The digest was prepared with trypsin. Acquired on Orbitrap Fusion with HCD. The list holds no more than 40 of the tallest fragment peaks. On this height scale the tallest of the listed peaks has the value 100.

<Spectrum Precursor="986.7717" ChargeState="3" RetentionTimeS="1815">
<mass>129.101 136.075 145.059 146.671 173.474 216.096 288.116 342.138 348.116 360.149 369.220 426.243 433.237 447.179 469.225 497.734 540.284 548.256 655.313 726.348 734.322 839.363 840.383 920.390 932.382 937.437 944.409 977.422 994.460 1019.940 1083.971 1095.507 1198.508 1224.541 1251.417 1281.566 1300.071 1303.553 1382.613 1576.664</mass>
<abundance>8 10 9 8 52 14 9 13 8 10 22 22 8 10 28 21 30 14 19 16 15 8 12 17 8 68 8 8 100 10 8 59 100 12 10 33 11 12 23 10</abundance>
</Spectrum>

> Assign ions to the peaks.
b2 = 145.059, SQ internal = 216.096, GET internal = 288.116, b4-H2O = 342.138, b4 = 360.149, y3 = 369.220, y4 = 426.243, b5 = 447.179, y9++ = 469.225, y10++ = 497.734, y5 = 540.284, y11++ = 548.256, y6 = 655.313, y7 = 726.348, b18++ = 839.363, y8 = 840.383, b9 = 920.390, b20++ = 932.382, y9 = 937.437, y10-NH3 = 977.422, y10 = 994.460, y22++ = 1019.940, y11 = 1095.507, y12 = 1224.541, y13 = 1281.566, y27++ = 1300.071, b14 = 1303.553, y14 = 1382.613, b17 = 1576.664

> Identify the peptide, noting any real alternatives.
SGSQSSEEKPASGASGETGETGPNADNGPPR (prob. 99%)

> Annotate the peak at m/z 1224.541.
The ion y12 gives the peak at m/z 1224.541; it corresponds to the last 12 residues (ETGPNADNGPPR), charge 1+.